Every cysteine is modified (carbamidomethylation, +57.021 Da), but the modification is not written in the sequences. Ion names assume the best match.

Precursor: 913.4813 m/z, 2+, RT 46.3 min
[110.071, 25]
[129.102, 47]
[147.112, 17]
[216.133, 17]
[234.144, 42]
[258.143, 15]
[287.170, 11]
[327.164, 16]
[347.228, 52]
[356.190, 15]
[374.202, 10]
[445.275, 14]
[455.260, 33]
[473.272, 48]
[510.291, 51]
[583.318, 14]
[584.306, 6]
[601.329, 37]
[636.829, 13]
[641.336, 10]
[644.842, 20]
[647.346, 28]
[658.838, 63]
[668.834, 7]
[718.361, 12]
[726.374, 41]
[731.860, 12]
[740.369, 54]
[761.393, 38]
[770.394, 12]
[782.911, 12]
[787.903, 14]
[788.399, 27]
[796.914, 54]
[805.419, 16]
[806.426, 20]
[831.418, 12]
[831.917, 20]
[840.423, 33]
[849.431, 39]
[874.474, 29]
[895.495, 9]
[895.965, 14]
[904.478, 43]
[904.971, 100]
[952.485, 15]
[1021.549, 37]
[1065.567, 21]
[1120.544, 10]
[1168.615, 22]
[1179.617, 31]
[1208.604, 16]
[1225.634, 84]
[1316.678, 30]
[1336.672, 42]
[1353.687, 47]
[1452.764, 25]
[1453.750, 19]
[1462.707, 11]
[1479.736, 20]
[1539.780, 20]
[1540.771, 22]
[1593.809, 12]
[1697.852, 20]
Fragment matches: [(110.071, "imm. H"), (129.102, "y1-H2O"), (147.112, "y1"), (216.133, "b2"), (234.144, "y2"), (258.143, "int ASV"), (287.170, "b3"), (347.228, "y3"), (356.190, "b4-H2O"), (374.202, "b4"), (445.275, "a5"), (455.260, "b5-H2O"), (473.272, "b5"), (510.291, "y4"), (583.318, "b6-H2O"), (584.306, "b6-NH3"), (601.329, "b6"), (647.346, "y5"), (658.838, "b12²⁺"), (668.834, "y11-NH3²⁺"), (718.361, "y12-NH3²⁺"), (731.860, "b13-NH3²⁺"), (740.369, "b13²⁺"), (761.393, "y6"), (770.394, "y13²⁺"), (787.903, "b14-H2O²⁺"), (788.399, "b8-NH3"), (796.914, "b14²⁺"), (805.419, "b8"), (831.418, "b15-H2O²⁺"), (831.917, "b15-NH3²⁺"), (840.423, "b15²⁺"), (849.431, "y15²⁺"), (874.474, "y7"), (904.478, "precursor-H2O²⁺"), (904.971, "precursor-NH3²⁺"), (952.485, "b9"), (1021.549, "y8"), (1065.567, "b10"), (1168.615, "y9"), (1179.617, "b11"), (1208.604, "y10-NH3"), (1225.634, "y10"), (1316.678, "b12"), (1336.672, "y11-NH3"), (1353.687, "y11"), (1452.764, "y12"), (1462.707, "b13-NH3"), (1479.736, "b13"), (1539.780, "y13"), (1540.771, "y13 13C"), (1593.809, "y14-NH3"), (1697.852, "y15")]
Interpretation: KSASVQGFFLNHYLSK
Probability correct: 99%
Mods: none; Molecular formula: C85H128N22O23; Calculated monoisotopic mass: 1824.9523 Da; Explained intensity: 89%; Protein match: Prostaglandin reductase 3 (PTGR3, Q8N4Q0); Protein positions: 296-311

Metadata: Sample organism: Homo sapiens. The proteins had been digested by trypsin. Peptides were fragmented with HCD.